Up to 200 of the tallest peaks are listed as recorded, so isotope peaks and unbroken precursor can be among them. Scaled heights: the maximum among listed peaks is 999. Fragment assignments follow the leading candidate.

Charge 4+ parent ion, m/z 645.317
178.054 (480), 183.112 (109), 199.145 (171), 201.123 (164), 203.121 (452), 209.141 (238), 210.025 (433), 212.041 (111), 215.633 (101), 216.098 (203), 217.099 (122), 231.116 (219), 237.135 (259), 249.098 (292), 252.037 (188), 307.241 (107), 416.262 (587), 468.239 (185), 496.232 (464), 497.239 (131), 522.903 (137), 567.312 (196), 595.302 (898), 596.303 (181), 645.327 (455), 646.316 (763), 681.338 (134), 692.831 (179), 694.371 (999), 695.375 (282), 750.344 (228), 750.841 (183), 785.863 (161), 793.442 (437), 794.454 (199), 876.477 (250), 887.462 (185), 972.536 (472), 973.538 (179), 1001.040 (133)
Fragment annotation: 183.112 internal VT-H2O, 199.145 internal VV, 201.123 internal VT, 203.121 a2, 209.141 internal HV-CO, 216.098 internal TN, 231.116 b2, 237.135 internal HV, 416.262 y3, 468.239 a4, 496.232 b4, 497.239 b4 M+1, 595.302 b5, 596.303 b5 M+1, 692.831 y12++, 694.371 b6, 695.375 b6 M+1, 750.344 y13++, 750.841 y13++ M+1, 785.863 y14++, 793.442 b7, 876.477 b8-H2O, 887.462 y7
Proposed peptide: VMQHVVVTNADGSHTDRAEDLQR
Confidence: 90%
Next best: none found
Mods: none | Molecular formula: C105H172N36O38S | Share of listed intensity explained: 61% | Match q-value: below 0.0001 | Source protein: Kinteoplast poly(A) polymerase complex 1 subunit (LtaPh_3228700, A0A640KPE5) | Residues: 669-691 | Residues the ladder does not order: V1-M2, Q3-H4, T8-N9, G12-D16, R17-D20, L21-R23

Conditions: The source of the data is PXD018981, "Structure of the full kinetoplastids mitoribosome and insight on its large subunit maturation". The study's record names Leishmania tarentolae and Trypanosoma cruzi cruzi. Enzyme: trypsin. Instrument: Q Exactive (fragmentation by HCD).